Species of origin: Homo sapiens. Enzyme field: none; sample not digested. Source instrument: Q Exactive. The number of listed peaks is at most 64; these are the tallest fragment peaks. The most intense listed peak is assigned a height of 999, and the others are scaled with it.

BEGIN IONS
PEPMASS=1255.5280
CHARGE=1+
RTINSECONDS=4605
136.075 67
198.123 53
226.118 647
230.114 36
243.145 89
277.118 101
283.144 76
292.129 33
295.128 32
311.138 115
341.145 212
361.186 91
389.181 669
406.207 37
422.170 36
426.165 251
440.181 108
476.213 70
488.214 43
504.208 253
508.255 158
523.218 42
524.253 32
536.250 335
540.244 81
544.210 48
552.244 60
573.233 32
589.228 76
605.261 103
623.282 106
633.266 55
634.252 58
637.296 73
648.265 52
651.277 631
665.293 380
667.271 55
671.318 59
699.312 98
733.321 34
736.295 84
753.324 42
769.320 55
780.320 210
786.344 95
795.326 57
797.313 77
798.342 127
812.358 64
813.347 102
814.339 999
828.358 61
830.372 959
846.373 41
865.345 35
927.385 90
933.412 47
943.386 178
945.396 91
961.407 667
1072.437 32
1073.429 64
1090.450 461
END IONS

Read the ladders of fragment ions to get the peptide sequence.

Precursor neutral mass is 1254.521 Da (m/z 1255.5280, charge state 1+).

Start at 19.018 (water plus a proton) and follow the y series from the C-terminus:
y2 295.128: +276.110 = a gap that may be E + F (this step gives no order)
y4 605.261: +310.133 = a gap that may be F + Y (this step gives no order)
y5 733.321: +128.060 = Q
y6 830.372: +97.051 = P
y7 945.396: +115.024 = D
Going from the last y ion to the whole peptide (MH+): 310.13 = a gap that may be F + Y (this step gives no order)

Starting from a proton (1.007), the b series reads from the N-terminus:
b2 311.138: +310.131 = a gap that may be F + Y (this step gives no order)
b3 426.165: +115.027 = D
b4 523.218: +97.053 = P
b5 651.277: +128.059 = Q
b6 814.339: +163.062 = Y
b7 961.407: +147.068 = F
b8 1090.450: +129.043 = E
The whole peptide (MH+ - H2O) lies 147.07 above the last b ion, matching F

Partial sequence: [gap 310.131]DPQYFEF.

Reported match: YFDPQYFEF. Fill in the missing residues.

The gap of 310.131 is YF, calculated 310.132.
Peptide mass: 1254.523 Da (calculated).

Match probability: 99%
Marked peaks: 136.075: imm(Y), 198.123: int. PQ-CO, 226.118: int. PQ, 277.118: y2-H2O+, 283.144: a2+, 292.129: int. QY, 295.128: y2+, 311.138: b2+, 341.145: int. DPQ, 389.181: int. PQY, 422.170: int. YFE-H2O, 426.165: b3+, 440.181: int. YFE, 488.214: int. FDPQ, 504.208: int. DPQY, 523.218: b4+, 536.250: int. PQYF, 605.261: y4+, 623.282: a5+, 633.266: b5-H2O+, 634.252: b5-NH3+, 651.277: b5+, 665.293: int. PQYFE, 733.321: y5+, 786.344: a6+, 797.313: b6-NH3+, 812.358: y6-H2O+, 813.347: y6-NH3+, 814.339: b6+, 830.372: y6+, 927.385: y7-H2O+, 933.412: a7+, 945.396: y7+, 961.407: b7+, 1072.437: b8-H2O+, 1073.429: b8-NH3+, 1090.450: b8+